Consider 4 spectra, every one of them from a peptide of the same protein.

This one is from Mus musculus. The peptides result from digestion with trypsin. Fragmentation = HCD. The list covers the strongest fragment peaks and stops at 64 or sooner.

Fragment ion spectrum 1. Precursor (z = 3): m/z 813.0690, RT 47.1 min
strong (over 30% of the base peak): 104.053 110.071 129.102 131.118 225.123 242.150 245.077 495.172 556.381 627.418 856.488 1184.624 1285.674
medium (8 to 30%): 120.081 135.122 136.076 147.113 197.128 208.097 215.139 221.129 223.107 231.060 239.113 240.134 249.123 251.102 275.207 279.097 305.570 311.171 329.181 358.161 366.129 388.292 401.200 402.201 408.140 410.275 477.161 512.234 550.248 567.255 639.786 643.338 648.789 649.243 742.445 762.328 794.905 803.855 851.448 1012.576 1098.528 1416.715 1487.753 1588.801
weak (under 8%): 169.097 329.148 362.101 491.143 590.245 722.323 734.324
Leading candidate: LQSYDEITAMTGDGVNDAPALKK, 99%
Peak labels: [(147.113, "y1"), (275.207, "y2"), (388.292, "y3"), (556.381, "y5"), (627.418, "y6"), (742.445, "y7"), (856.488, "y8"), (1012.576, "y10"), (1184.624, "y12"), (1285.674, "y13"), (643.338, "y13 2+"), (1416.715, "y14"), (1487.753, "y15"), (1588.801, "y16"), (794.905, "y16 2+"), (851.448, "y17 2+"), (1098.528, "y21 2+"), (242.150, "b2"), (329.181, "b3"), (129.102, "y1-H2O"), (225.123, "b2-NH3"), (311.171, "b3-H2O"), (590.245, "b5-NH3"), (169.097, "internal-AP"), (197.128, "internal-IT-H2O"), (215.139, "internal-IT"), (223.107, "internal-SY-CO"), (240.134, "internal-APA"), (245.077, "internal-DE"), (251.102, "internal-SY"), (279.097, "internal-YD"), (329.148, "internal-VND"), (358.161, "internal-DEI"), (366.129, "internal-SYD"), (408.140, "internal-YDE"), (410.275, "internal-PALK"), (495.172, "internal-SYDE"), (104.053, "immonium M"), (136.076, "immonium Y")]

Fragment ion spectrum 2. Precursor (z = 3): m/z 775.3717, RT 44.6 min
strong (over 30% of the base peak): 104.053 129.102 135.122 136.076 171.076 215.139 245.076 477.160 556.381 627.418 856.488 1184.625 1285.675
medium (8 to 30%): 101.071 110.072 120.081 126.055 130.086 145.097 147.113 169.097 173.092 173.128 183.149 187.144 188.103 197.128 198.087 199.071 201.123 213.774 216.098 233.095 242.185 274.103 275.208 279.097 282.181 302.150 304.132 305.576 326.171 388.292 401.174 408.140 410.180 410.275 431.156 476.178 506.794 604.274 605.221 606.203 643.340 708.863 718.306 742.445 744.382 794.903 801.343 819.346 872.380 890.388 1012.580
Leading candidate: QSYDEITAMTGDGVNDAPALKK, 99%
Peak labels: [(147.113, "y1"), (275.208, "y2"), (388.292, "y3"), (556.381, "y5"), (627.418, "y6"), (742.445, "y7"), (856.488, "y8"), (1012.580, "y10"), (506.794, "y10 2+"), (1184.625, "y12"), (1285.675, "y13"), (643.340, "y13 2+"), (708.863, "y14 2+"), (744.382, "y15 2+"), (794.903, "y16 2+"), (216.098, "b2"), (129.102, "y1-H2O"), (130.086, "y1-NH3"), (198.087, "b2-H2O"), (199.071, "b2-NH3"), (476.178, "b4-H2O"), (477.160, "b4-NH3"), (605.221, "b5-H2O"), (606.203, "b5-NH3"), (718.306, "b6-H2O"), (819.346, "b7-H2O"), (890.388, "b8-H2O"), (101.071, "a1"), (188.103, "a2"), (145.097, "internal-TA-CO"), (169.097, "internal-AP"), (173.092, "internal-TA"), (187.144, "internal-IT-CO"), (197.128, "internal-IT-H2O"), (215.139, "internal-IT"), (233.095, "internal-MT"), (242.185, "internal-LK"), (245.076, "internal-DE"), (274.103, "internal-TGD"), (279.097, "internal-YD"), (282.181, "internal-PAL"), (304.132, "internal-TAM"), (408.140, "internal-YDE"), (410.275, "internal-PALK"), (104.053, "immonium M"), (136.076, "immonium Y")]

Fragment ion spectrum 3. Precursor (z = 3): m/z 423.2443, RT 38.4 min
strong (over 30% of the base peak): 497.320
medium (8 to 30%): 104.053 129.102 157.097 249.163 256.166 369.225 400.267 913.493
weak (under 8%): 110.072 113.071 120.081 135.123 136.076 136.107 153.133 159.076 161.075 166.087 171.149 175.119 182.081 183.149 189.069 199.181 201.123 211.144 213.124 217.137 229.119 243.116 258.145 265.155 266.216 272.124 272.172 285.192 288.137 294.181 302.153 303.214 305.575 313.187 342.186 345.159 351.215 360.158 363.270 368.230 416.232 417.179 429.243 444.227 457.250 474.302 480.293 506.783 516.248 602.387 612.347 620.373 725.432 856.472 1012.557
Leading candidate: VGVVGMLDPPRK, 99%
Peak labels: [(303.214, "y2"), (400.267, "y3"), (497.320, "y4"), (249.163, "y4 2+"), (612.347, "y5"), (725.432, "y6"), (856.472, "y7"), (913.493, "y8"), (457.250, "y8 2+"), (1012.557, "y9"), (506.783, "y9 2+"), (157.097, "b2"), (256.166, "b3"), (480.293, "y4-NH3"), (129.102, "a2"), (161.075, "internal-GM-CO"), (189.069, "internal-GM"), (201.123, "internal-LD-CO"), (229.119, "internal-LD"), (288.137, "internal-VGM"), (302.153, "internal-GML"), (313.187, "internal-GVVG"), (351.215, "internal-PPR"), (360.158, "internal-MLD"), (417.179, "internal-GMLD"), (104.053, "immonium M")]

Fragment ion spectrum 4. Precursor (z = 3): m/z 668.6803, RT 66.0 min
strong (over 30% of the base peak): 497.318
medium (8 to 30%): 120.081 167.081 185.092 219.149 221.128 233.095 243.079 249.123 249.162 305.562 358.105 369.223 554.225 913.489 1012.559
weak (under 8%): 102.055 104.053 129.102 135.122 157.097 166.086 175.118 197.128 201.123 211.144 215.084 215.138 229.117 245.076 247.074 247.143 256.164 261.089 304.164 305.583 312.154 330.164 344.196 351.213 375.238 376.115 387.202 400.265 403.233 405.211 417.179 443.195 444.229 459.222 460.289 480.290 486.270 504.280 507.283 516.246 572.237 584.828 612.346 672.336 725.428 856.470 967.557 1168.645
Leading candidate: EMDLTFVGVVGMLDPPRK, 99%
Peak labels: [(400.265, "y3"), (497.318, "y4"), (249.162, "y4 2+"), (612.346, "y5"), (725.428, "y6"), (856.470, "y7"), (913.489, "y8"), (1012.559, "y9"), (1168.645, "y11"), (584.828, "y11 2+"), (261.089, "b2"), (376.115, "b3"), (129.102, "y1-H2O"), (480.290, "y4-NH3"), (243.079, "b2-H2O"), (358.105, "b3-H2O"), (572.237, "b5-H2O"), (102.055, "a1"), (233.095, "a2"), (157.097, "internal-VG"), (197.128, "internal-LT-H2O"), (201.123, "internal-DL-CO"), (215.138, "internal-LT"), (219.149, "internal-FV-CO"), (221.128, "internal-TF-CO"), (229.117, "internal-DL"), (247.074, "internal-MD"), (247.143, "internal-FV"), (249.123, "internal-TF"), (256.164, "internal-VGV"), (304.164, "internal-FVG"), (312.154, "internal-DLT-H2O"), (330.164, "internal-DLT"), (351.213, "internal-PPR"), (387.202, "internal-VVGM"), (403.233, "internal-FVGV"), (405.211, "internal-TFVG"), (417.179, "internal-GMLD"), (104.053, "immonium M"), (120.081, "immonium F")]

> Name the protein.
Sarcoplasmic/endoplasmic reticulum calcium ATPase 1 (Atp2a1, Q8R429).

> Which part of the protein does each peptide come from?
EMDLTFVGVVGMLDPPRK (588-605), VGVVGMLDPPRK (594-605), LQSYDEITAMTGDGVNDAPALKK (691-713), QSYDEITAMTGDGVNDAPALKK (692-713).

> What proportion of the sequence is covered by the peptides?
41 of 994 residues covered (4%).